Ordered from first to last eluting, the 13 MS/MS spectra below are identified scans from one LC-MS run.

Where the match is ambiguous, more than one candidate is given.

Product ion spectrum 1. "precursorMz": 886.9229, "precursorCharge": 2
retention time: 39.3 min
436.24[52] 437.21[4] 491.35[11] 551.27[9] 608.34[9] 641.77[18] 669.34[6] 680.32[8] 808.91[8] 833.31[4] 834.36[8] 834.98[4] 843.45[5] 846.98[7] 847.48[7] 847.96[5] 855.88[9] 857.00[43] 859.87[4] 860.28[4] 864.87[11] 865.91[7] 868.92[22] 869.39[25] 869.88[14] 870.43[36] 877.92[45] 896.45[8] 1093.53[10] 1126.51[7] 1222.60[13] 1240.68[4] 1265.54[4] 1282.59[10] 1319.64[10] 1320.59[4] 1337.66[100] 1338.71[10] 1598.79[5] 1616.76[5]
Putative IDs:
1. (tmtpro)-ADRTESEEDFGGR (0.99)
Explained peaks: y4 = 436.24, y4 isotope = 437.21, b2 = 491.35, y5 = 551.27, y11 2+ = 641.77, b9 2+ = 669.34, y6 = 680.32, p-H2O 2+ = 877.92, y8 = 896.45, b7 = 1093.53, y10 = 1126.51, b8 = 1222.60, y11-NH3 = 1265.54, y11 = 1282.59, b9-H2O = 1319.64, b9 = 1337.66, b9 isotope = 1338.71, b12 = 1598.79

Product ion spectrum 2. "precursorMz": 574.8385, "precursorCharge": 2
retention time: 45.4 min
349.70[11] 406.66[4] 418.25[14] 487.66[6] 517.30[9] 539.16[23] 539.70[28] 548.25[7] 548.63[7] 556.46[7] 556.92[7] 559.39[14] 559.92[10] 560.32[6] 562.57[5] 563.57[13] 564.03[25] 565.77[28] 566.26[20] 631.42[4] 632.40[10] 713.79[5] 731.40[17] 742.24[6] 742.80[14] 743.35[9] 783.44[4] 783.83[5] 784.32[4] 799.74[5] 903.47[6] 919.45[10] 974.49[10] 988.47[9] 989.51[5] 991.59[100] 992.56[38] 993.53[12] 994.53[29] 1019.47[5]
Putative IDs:
1. (tmtpro)-LVNASNAR (0.99)
Explained peaks: b1 = 418.25, b2 = 517.30, p-H2O 2+ = 565.77, b3 = 631.42, y6 = 632.40, y7 = 731.40, b6 = 903.47, b7 = 974.49

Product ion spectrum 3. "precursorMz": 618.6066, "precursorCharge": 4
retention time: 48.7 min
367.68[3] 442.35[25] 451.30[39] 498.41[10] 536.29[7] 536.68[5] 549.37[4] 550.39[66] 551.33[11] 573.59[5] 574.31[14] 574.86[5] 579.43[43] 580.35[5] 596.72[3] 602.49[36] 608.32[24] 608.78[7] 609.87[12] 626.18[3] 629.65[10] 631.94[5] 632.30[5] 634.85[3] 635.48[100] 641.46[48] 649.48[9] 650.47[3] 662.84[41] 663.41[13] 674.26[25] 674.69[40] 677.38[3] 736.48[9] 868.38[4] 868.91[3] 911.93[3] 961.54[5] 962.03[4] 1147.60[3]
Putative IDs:
1. (tmtpro)-HYETGK(tmtpro)PANESVVK(tmtpro) (0.99)
Explained peaks: b3 2+ = 367.68, b1 = 442.35, y1 = 451.30, b8 3+ = 498.41, y2 = 550.39, y2 isotope = 551.33, y8 2+ = 574.31, b10 3+ = 579.43, b11 3+ = 608.32, b12 3+ = 641.46, y3 = 649.48, y3 isotope = 650.47, b6 2+ = 662.84, b13 3+ = 674.69, y4 = 736.48, b10 2+ = 868.38, b11 2+ = 911.93, y8 = 1147.60

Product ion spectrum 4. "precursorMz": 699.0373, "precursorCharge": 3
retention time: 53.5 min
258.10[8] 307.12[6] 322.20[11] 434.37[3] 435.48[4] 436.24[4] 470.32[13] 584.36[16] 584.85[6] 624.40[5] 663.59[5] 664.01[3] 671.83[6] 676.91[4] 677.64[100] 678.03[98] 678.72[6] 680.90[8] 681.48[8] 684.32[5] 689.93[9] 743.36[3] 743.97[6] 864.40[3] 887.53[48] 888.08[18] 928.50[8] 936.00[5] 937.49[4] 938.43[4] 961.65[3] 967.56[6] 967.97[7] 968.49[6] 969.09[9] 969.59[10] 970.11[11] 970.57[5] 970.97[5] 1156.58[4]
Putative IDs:
1. (tmtpro)-SK(tmtpro)DLDVTYQDM(ox)R (0.90)
Explained peaks: y2 = 322.20, b3 2+ = 470.32, b5 2+ = 584.36, b7 2+ = 684.32, b10 2+ = 887.53, y7 = 928.50, y9 = 1156.58

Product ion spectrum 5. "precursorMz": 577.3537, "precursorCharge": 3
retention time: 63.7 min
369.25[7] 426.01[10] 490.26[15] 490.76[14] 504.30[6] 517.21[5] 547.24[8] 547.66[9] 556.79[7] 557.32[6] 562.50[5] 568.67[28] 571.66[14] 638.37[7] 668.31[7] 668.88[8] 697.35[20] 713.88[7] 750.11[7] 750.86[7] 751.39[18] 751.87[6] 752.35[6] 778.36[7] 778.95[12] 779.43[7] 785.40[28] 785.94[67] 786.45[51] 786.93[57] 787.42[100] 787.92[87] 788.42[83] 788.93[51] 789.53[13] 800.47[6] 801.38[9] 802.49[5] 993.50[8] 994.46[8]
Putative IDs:
1. (tmtpro)-K(tmtpro)LEISGVGYR (0.90)
Explained peaks: b1 2+ = 369.25, b2 2+ = 426.01, b3 2+ = 490.26, b4 2+ = 547.24, p-H2O 3+ = 571.66, y6 = 638.37, b8 2+ = 697.35, y7 = 751.39, b9 2+ = 778.95, y9 = 993.50

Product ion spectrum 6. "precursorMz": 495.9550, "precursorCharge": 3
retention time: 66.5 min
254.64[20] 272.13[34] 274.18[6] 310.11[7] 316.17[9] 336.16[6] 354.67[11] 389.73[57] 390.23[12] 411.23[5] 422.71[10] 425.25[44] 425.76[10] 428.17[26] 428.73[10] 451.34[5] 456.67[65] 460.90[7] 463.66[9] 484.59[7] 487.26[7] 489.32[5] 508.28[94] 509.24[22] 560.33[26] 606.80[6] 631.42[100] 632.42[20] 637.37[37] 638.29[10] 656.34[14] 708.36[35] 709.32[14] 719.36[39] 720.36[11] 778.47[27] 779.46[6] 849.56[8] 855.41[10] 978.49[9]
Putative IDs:
1. (tmtpro)-LAAAFAEPHVR (0.99)
Explained peaks: y4 2+ = 254.64, y2 = 274.18, b4 2+ = 316.17, y6 2+ = 354.67, b5 2+ = 389.73, y3 = 411.23, b6 2+ = 425.25, y7 2+ = 428.17, y8 2+ = 463.66, b2 = 489.32, y4 = 508.28, y4 isotope = 509.24, b3 = 560.33, b9 2+ = 606.80, b4 = 631.42, b4 isotope = 632.42, y5 = 637.37, y5 isotope = 638.29, b10 2+ = 656.34, y6 = 708.36, y6 isotope = 709.32, b5 = 778.47, b5 isotope = 779.46, b6 = 849.56, y7 = 855.41, b7 = 978.49

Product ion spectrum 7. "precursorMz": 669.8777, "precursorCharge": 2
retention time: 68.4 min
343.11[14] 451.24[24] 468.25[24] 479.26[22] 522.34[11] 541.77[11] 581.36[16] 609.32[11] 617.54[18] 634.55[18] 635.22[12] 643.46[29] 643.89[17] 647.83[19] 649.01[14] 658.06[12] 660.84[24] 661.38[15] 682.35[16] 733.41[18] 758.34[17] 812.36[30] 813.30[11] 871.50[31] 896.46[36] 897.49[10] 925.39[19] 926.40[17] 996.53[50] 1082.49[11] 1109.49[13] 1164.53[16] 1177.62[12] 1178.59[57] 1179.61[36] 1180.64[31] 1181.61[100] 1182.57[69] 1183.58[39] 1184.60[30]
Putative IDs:
1. (tmtpro)-YITWQPAR (0.99)
Explained peaks: y3 = 343.11, b1 = 468.25, b2 = 581.36, p-H2O 2+ = 660.84, b3 = 682.35, y6 = 758.34, y7 = 871.50, b5 = 996.53, b7 = 1164.53

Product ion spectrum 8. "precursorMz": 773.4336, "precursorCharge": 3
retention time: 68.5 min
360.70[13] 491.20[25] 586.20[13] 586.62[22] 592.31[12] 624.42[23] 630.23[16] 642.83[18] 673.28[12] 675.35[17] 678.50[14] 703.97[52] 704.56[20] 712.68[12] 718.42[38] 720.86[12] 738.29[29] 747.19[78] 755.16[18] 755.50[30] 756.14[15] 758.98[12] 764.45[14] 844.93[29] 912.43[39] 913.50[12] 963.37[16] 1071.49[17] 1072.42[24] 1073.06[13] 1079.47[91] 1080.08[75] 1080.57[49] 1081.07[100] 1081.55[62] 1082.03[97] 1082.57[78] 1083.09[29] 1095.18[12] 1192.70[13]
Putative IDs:
1. (tmtpro)-SYEIDLTTANADK(tmtpro)LR (0.90)
Explained peaks: y3 2+ = 360.70, y10 2+ = 703.97, b5 = 912.43, b5 isotope = 913.50, b14 2+ = 1072.42, y8 = 1192.70

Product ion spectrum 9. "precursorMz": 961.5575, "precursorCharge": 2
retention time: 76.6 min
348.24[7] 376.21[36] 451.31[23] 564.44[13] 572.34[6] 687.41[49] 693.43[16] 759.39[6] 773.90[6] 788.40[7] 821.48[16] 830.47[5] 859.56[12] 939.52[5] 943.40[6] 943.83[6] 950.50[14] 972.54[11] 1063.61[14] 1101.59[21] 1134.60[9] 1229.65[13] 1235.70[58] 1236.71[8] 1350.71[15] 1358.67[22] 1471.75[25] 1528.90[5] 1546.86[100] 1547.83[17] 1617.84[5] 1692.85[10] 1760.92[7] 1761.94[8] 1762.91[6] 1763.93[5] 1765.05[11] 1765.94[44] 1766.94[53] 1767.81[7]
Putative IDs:
1. (tmtpro)-APVDTALEQELK(tmtpro) (0.99)
Explained peaks: a1 = 348.24, b1 = 376.21, y1 = 451.31, y2 = 564.44, b3 = 572.34, b4 = 687.41, y3 = 693.43, y11 2+ = 773.90, b5 = 788.40, y4 = 821.48, b6 = 859.56, y5 = 950.50, b7 = 972.54, y6 = 1063.61, b8 = 1101.59, y7 = 1134.60, b9 = 1229.65, y8 = 1235.70, y8 isotope = 1236.71, y9 = 1350.71, b10 = 1358.67, b11 = 1471.75, y11-H2O = 1528.90, y11 = 1546.86, y11 isotope = 1547.83

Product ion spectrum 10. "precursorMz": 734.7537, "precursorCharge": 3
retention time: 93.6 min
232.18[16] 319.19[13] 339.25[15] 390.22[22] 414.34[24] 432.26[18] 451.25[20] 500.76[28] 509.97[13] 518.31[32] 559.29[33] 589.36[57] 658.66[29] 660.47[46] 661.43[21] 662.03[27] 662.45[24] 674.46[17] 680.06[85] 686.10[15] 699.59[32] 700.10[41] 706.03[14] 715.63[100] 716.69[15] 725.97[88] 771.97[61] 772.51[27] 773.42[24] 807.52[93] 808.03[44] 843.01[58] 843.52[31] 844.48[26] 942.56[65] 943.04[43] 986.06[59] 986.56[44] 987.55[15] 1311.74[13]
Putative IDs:
1. (tmtpro)-GGVGATVTAVQLALAAQASGR (0.90)
Explained peaks: y2 = 232.18, y3 = 319.19, y4 = 390.22, b9 2+ = 509.97, y5 = 518.31, b10 2+ = 559.29, y6 = 589.36, y7 = 660.47, y7 isotope = 661.43, b12 2+ = 680.06, b13 2+ = 715.63, b14 2+ = 771.97, y8 = 773.42, b15 2+ = 807.52, y18 2+ or b16 2+ = 843.01, y9 = 844.48, b18 2+ = 942.56, b19 2+ = 986.06

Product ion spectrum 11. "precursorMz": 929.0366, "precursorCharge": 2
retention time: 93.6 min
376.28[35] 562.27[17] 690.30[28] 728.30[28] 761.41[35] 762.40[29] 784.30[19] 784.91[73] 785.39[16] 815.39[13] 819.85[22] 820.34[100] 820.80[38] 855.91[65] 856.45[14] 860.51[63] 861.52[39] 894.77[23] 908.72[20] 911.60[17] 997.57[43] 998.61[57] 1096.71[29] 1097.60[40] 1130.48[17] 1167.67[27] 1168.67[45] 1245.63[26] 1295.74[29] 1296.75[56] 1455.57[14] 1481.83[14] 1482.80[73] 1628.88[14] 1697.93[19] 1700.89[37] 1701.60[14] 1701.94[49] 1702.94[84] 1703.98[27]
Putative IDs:
1. (tmtpro)-AWGAAVAPLAAAVAASR (0.90)
Explained peaks: b1 = 376.28, b2 = 562.27, b4 = 690.30, b5 = 761.41, b6 = 860.51, b6 isotope = 861.52, y11 = 997.57, y12 = 1096.71, y13 = 1167.67, y15 = 1295.74, y16 = 1481.83

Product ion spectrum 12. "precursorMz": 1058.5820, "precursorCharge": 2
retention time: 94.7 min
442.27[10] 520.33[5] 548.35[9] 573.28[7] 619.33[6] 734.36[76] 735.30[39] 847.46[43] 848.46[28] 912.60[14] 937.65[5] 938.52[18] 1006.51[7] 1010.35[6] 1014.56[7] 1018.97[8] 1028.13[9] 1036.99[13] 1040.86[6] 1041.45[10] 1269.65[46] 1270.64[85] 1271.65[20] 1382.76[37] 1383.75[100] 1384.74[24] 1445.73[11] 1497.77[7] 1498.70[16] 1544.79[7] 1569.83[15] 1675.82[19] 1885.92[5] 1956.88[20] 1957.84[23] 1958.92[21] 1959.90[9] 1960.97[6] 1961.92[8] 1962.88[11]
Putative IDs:
1. (tmtpro)-GWADLPGTTLQVMPLGR (0.90)
Explained peaks: y4 = 442.27, a2 = 520.33, b2 = 548.35, y5 = 573.28, b3 = 619.33, b4 = 734.36, b4 isotope = 735.30, b5 = 847.46, b5 isotope = 848.46, y9 = 1014.56, y12 = 1269.65, y13 = 1382.76, y14 = 1497.77

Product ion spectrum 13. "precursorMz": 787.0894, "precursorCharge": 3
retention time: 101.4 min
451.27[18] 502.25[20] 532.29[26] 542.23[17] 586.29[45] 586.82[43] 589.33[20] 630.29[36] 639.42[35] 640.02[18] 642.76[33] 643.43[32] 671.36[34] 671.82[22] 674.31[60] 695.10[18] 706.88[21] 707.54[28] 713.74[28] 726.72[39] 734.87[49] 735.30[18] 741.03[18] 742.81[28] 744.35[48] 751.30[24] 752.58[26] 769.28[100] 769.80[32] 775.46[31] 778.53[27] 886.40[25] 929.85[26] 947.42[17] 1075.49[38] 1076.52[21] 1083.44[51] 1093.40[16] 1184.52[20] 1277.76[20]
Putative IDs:
1. (tmtpro)-DALSPGALAALGADGWSDVLR (0.90)
Explained peaks: y4 = 502.25, b10 2+ = 586.29, y5 = 589.33, y12 2+ = 630.29, b11 2+ = 642.76, b12 2+ = 671.36, b13 2+ = 706.88, y6 = 775.46, b16 2+ = 886.40, b17 2+ = 929.85, y8 = 947.42, y10 = 1075.49, y10 isotope = 1076.52, b20 2+ = 1093.40

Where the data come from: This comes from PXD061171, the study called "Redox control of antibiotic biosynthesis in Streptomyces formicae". Sample species: Streptomyces formicae. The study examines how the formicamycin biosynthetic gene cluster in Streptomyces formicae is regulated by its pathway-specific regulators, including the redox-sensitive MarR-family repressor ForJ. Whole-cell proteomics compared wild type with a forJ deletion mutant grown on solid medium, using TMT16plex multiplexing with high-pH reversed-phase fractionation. Sample details: material: whole-cell biomass; medium: SFM agar; time: 5 days growth. Proteins were cut into peptides with trypsin. Acquisition details: instrument Orbitrap Eclipse, fragmentation CID. Fragments were measured at unit resolution, so match them within 0.5 m/z.